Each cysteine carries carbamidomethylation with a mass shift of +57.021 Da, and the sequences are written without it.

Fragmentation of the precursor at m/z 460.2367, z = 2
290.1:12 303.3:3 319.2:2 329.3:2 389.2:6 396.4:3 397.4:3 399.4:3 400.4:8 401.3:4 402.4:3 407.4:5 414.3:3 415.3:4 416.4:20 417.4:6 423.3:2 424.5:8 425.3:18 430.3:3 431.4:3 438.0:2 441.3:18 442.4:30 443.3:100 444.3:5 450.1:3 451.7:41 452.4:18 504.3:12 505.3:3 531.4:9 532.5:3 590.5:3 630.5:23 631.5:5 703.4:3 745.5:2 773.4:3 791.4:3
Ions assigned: y3 +QLR = 416.4, y4 +D = 531.4, y6 +IM[+15.9949] = 791.4, b3 +QIM[+15.9949] = 389.2, b4 +D = 504.3, b6 +QL = 745.5, y6-H2O = 773.4, parent-H2O²⁺ = 451.7, y3 M+1 = 417.4, b4 M+1 = 505.3, y4 M+1 = 532.5
Proposed peptide: QIM[+15.9949]DQLR
P(correct): 0.65
Competing matches: CDIDIRK 0.10; other 0.25
More than one sequence is compatible with the scan.

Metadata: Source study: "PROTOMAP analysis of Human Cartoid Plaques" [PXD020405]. Source species: Homo sapiens. Experimental condition: material: carotid atherosclerotic plaque tissue; clinical group: carotid atherosclerosis; method: SDS-PAGE in-gel tryptic digest, label-free LC-MS/MS; fraction: gel band 12. Proteolysis was carried out with trypsin. The spectra were recorded with CID fragmentation. Fragments were measured at unit resolution, so match them within 0.5 m/z.